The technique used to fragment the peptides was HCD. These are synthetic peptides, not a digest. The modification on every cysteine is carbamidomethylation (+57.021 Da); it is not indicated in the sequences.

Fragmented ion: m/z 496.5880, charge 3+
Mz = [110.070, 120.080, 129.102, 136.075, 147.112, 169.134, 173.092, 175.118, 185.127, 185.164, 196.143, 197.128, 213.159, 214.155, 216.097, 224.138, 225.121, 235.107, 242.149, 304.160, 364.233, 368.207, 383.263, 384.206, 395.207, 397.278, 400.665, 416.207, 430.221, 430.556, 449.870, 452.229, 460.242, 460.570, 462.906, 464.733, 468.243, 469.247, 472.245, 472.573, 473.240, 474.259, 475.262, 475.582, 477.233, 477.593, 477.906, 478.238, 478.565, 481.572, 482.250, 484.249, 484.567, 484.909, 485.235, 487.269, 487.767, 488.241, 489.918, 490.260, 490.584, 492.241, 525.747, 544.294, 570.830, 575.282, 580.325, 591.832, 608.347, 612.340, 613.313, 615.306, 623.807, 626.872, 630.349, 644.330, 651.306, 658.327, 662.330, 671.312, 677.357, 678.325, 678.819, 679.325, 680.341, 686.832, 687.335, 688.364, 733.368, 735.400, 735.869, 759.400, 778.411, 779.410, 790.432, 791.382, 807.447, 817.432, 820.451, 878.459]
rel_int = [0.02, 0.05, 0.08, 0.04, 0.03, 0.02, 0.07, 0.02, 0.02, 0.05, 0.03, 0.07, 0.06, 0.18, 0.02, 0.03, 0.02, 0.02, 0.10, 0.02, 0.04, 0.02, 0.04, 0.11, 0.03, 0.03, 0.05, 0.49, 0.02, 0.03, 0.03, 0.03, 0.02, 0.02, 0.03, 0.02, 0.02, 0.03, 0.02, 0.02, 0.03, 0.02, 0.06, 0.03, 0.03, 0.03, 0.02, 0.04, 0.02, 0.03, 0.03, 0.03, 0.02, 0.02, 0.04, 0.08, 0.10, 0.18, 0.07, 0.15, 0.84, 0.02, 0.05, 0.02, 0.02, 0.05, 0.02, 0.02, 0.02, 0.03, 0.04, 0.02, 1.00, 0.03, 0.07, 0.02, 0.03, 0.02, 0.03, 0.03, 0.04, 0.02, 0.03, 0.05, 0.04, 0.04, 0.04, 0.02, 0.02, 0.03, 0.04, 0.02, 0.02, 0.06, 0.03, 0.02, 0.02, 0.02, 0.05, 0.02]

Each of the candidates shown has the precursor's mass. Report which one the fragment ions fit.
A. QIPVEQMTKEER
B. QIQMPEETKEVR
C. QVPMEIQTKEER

A
A count of matched b and y ions gives 7 for A, 4 for B and 3 for C.

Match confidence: very strong, 98%
Peak labels:
175.118: y1
304.160: y2
525.747: y8++
575.282: y9++
623.807: y10++
416.207: y10+++
680.341: y11++
242.149: b2
644.330: y5-H2O
224.138: b2-H2O
225.121: b2-NH3
677.357: b6-H2O
214.155: a2
490.584: parent-H2O+++
169.134: internal PV-CO
197.128: internal PV